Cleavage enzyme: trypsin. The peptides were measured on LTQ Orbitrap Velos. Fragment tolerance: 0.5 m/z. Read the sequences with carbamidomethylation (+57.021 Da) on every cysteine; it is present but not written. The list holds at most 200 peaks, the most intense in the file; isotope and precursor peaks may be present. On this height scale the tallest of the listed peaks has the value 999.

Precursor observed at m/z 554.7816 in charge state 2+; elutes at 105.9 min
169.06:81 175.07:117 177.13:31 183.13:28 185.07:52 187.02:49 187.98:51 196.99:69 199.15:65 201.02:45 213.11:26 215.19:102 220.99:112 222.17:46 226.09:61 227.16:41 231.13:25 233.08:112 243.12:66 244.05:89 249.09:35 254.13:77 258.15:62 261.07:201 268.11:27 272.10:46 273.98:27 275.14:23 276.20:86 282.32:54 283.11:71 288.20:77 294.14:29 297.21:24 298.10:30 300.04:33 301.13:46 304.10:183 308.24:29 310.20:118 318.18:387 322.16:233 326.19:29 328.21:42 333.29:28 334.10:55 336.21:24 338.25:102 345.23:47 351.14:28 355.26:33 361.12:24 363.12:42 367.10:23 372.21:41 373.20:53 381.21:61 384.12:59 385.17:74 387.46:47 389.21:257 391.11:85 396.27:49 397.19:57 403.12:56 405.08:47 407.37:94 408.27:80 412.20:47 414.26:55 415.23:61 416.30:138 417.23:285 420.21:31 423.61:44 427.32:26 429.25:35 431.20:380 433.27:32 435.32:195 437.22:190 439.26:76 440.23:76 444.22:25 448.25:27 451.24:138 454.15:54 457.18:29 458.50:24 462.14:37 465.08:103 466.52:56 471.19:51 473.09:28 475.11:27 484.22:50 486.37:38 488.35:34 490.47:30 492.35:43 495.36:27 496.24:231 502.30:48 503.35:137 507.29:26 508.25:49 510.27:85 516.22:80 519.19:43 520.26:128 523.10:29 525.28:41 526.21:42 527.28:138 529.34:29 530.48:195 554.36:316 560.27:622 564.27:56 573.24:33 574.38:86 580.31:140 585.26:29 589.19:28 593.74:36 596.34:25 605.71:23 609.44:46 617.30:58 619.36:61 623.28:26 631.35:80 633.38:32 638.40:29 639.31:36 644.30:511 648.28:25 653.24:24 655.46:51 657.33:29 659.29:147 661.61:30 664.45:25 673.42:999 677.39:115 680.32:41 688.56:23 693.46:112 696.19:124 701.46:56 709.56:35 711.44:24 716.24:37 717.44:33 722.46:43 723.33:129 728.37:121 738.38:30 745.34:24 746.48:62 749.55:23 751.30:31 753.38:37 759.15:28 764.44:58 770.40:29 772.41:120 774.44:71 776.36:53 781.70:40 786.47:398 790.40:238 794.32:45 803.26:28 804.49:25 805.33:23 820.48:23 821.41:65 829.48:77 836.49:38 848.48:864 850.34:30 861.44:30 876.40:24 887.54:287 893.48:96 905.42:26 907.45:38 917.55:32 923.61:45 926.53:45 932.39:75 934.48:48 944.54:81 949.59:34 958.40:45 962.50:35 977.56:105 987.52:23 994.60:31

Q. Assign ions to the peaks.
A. y1+ +R (175.07); y2+ +L (288.20); y3+ +Q (416.30); y5+ +VE (644.30); y7+ +GF (848.48); y8+ +E (977.56); b2+ +ME (261.07); b3+ +G (318.18); b4+ +F (465.08); b5+ +V (564.27); b7+ +EQ (821.41); b8+ +L (934.48); y4-H2O+ (527.28); b2-H2O+ (243.12); a2+ (233.08); a4+ (437.22)

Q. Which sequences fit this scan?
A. MEGFVEQLR, very strong, 99%

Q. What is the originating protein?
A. methylcrotonoyl-CoA carboxylase (CGC20_30855, A0A504Y6H0), residues 124 to 132; it is shared, with other genes numbering 1.

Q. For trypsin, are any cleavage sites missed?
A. Missed cleavages: none.